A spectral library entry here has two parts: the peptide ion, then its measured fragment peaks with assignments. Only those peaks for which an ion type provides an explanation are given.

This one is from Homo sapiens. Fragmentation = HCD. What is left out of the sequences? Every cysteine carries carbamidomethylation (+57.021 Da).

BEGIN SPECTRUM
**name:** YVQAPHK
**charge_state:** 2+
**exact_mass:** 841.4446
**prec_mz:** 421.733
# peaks
110.073 4% (imm. H)
129.103 4% (y1-H2O)
130.088 3% (y1-NH3)
136.077 83% (imm. Y)
147.114 4% (y1)
207.125 4% (int. PH-CO)
228.135 2% (int. VQ)
235.120 18% (int. PH)
235.145 100% (a2)
263.141 15% (b2)
266.163 7% (y2-H2O)
282.153 6% (y5-NH3^2)
284.174 12% (y2)
306.157 2% (int. APH)
340.201 4% (y6^2)
363.217 8% (y3-H2O)
381.227 42% (y3)
391.200 4% (b3)
452.267 14% (y4)
563.299 43% (y5-NH3)
580.325 40% (y5)
679.394 20% (y6)
END SPECTRUM
ID confidence: almost certain

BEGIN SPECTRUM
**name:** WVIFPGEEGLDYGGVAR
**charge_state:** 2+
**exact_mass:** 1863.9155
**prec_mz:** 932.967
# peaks
136.076 11% (imm. Y)
155.082 2% (int. PG)
159.092 5% (imm. W)
175.119 5% (y1)
187.071 2% (int. GE)
213.158 3% (int. VI)
258.160 36% (a2)
284.127 3% (int. PGE)
286.155 67% (b2)
345.224 3% (y3)
399.237 23% (b3)
518.310 3% (a4)
546.303 4% (b4)
622.330 22% (y6)
660.315 38% (y13^2)
733.856 15% (y14^2)
737.364 5% (y7)
907.461 17% (y9)
1036.509 11% (y10)
1222.568 12% (y12)
1319.622 100% (y13)
1466.684 23% (y14)
1579.777 13% (y15)
END SPECTRUM
ID confidence: almost certain

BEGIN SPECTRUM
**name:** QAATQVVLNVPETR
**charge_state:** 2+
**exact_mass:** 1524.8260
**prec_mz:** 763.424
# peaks
155.082 10% (int. AT-H2O)
172.110 5% (a2)
173.093 4% (int. AT)
175.120 23% (y1)
182.094 18% (b2-H2O)
200.105 21% (b2)
212.105 6% (int. TQ-H2O)
228.136 6% (int. QV)
230.115 8% (int. TQ)
253.132 7% (b3-H2O)
254.116 5% (b3-NH3)
271.141 28% (b3)
276.168 45% (y2)
354.180 8% (b4-H2O)
355.164 25% (b4-NH3)
372.194 5% (b4)
482.239 10% (b5-H2O)
483.229 9% (b5-NH3)
485.237 10% (y4-NH3)
502.265 96% (y4)
581.303 9% (b6-H2O)
582.295 26% (b6-NH3)
601.336 27% (y5)
680.375 7% (b7-H2O)
715.375 39% (y6)
754.417 22% (precursor-H2O^2)
828.461 82% (y7)
927.528 100% (y8)
1026.600 61% (y9)
1154.653 10% (y10)
1155.658 10% (y10 isotope)
1255.705 23% (y11)
1326.750 12% (y12)
END SPECTRUM
ID confidence: almost certain

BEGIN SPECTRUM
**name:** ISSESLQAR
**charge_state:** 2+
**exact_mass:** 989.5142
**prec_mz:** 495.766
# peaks
173.129 39% (a2)
175.119 30% (y1)
183.113 6% (b2-H2O)
201.124 33% (b2)
246.156 9% (y2)
374.215 24% (y3)
386.702 25% (y7-H2O^2)
487.299 34% (y4)
574.332 71% (y5)
685.369 6% (y6-H2O)
703.375 30% (y6)
790.403 96% (y7)
877.438 100% (y8)
END SPECTRUM
ID confidence: almost certain